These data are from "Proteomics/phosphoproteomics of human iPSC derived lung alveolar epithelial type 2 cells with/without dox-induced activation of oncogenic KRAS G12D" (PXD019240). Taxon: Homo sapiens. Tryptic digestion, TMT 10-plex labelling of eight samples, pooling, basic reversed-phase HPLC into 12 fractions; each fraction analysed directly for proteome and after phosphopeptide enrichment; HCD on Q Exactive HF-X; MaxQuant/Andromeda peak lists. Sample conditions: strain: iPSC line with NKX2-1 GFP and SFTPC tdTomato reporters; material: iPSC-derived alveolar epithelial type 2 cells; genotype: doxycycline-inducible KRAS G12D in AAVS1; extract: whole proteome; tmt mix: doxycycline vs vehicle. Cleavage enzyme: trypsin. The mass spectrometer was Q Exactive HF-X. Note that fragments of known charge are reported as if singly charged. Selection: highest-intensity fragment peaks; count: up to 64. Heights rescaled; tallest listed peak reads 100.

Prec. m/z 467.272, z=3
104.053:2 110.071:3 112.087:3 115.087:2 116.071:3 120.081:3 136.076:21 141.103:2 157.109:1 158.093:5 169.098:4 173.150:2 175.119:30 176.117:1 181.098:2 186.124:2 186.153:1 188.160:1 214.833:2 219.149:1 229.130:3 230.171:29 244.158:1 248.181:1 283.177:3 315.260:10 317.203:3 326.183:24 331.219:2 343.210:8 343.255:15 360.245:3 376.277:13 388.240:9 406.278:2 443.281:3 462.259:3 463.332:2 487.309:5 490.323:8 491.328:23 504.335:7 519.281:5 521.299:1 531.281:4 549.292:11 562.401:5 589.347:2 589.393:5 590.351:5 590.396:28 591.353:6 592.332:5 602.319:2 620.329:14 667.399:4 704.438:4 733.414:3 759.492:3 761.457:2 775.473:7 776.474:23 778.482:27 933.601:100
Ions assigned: 376.277 y1, 504.335 y2, 667.399 y3, 331.219 b1, 462.259 b2, 549.292 b3, 620.329 b4, 733.414 b5, 487.309 y2-NH3, 244.158 y2-NH3++, 531.281 b3-H2O, 602.319 b4-H2O, 521.299 a3, 592.332 a4, 104.053 M immonium, 136.076 Y immonium, 230.171 intact tag
ID: (tmt)-TMSAIYQK(tmt), probability 0.99
Modified residues: a TMT 6/10/11-plex tag on the N-terminus and a TMT 6/10/11-plex tag on K8
Chemical formula: C57[13C]8H108N12[15N]2O17S
Monoisotopic mass: 1398.7947 Da
Intensity explained: 24%
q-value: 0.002
Stretches of unproven order: none